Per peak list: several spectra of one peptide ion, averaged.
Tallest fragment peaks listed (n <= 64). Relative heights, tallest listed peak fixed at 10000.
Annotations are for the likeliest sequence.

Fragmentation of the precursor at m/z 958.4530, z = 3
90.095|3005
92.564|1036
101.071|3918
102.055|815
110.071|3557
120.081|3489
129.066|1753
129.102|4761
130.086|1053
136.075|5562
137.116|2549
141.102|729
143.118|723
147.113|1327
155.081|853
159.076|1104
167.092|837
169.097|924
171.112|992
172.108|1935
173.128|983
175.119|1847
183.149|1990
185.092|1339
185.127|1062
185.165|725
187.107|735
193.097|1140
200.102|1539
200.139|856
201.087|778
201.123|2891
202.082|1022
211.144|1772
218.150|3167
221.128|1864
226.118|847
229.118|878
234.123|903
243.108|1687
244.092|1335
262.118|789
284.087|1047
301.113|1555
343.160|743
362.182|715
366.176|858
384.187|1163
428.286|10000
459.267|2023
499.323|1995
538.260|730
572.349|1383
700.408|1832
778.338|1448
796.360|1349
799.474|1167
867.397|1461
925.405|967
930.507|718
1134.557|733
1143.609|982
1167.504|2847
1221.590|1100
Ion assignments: 101.071 [a2]; 120.081 [imm F]; 129.066 [b2]; 129.102 [y1-H2O]; 130.086 [y1-NH3]; 136.075 [imm Y]; 141.102 [internal-AP-CO]; 147.113 [y1]; 159.076 [internal-AS]; 169.097 [internal-AP]; 183.149 [internal-PL-CO]; 185.127 [internal-LA]; 187.107 [internal-VS]; 200.139 [y2-H2O]; 201.123 [y2-NH3]; 211.144 [internal-PL]; 218.150 [y2]; 229.118 [internal-DI]; 234.123 [internal-NF-CO]; 243.108 [b3]; 244.092 [internal-QD]; 262.118 [internal-NF]; 301.113 [internal-GQD]; 428.286 [y4]; 499.323 [y5]; 796.360 [b7]; 867.397 [b8]; 930.507 [y9]; 1134.557 [y11]; 1167.504 [b11]; 1221.590 [y12]
Interpretation: GANFDKYAGQDIVSN[Deamidated]ASCTTNCLAPLAK (prob. 0.90)
PTMs: deamidation on N15; Elemental formula: C122H193N33O43S2; Theoretical neutral mass: 2872.3371 Da; Matched intensity: 60%; Cleavages seen: 12 of 27; From protein: Glyceraldehyde-3-phosphate dehydrogenase A (gapA, P0A9B2); Location: 133-160; Order not shown by the fragments: G1-A2, F4-Y7, G9-D11, I12-A16, C18-T19, T20-L23, P25-L26

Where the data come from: The sample material stems from Escherichia coli. Frag. method: HCD.